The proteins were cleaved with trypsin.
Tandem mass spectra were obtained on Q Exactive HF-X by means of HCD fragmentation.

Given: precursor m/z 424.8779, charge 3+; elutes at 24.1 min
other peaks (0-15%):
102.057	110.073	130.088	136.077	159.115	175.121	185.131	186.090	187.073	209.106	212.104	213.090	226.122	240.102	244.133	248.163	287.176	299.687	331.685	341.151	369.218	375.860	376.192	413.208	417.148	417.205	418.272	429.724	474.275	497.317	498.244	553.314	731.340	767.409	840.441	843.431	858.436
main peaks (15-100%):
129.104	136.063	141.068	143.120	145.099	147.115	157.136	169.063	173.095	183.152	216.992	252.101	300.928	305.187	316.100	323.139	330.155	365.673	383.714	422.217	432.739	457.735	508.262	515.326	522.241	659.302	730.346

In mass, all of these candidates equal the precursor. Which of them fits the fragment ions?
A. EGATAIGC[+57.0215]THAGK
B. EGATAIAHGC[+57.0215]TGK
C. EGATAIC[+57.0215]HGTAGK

The answer is EGATAIAHGC[+57.0215]TGK, option B.

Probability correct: 99%
Interpreted peaks: y3 = 305.187 | y1-H2O = 129.104 | y6++ = 330.155 | y9++ = 457.735 | y8++ = 422.217 | y7++ = 365.673 | y5 = 522.241 | y7 = 730.346 | y1 = 147.115 | y6 = 659.302 | b2-H2O = 169.063 | y10++ = 508.262 | a1 = 102.057 | imm(H) = 110.073 | int. ATA-H2O = 226.122 | b4-H2O = 341.151 | y1-NH3 = 130.088 | b8++ = 376.192 | b2 = 187.073 | y8-H2O++ = 413.208 | y3-H2O = 287.176 | b3-H2O = 240.102 | int. ATA = 244.133 | y8 = 843.431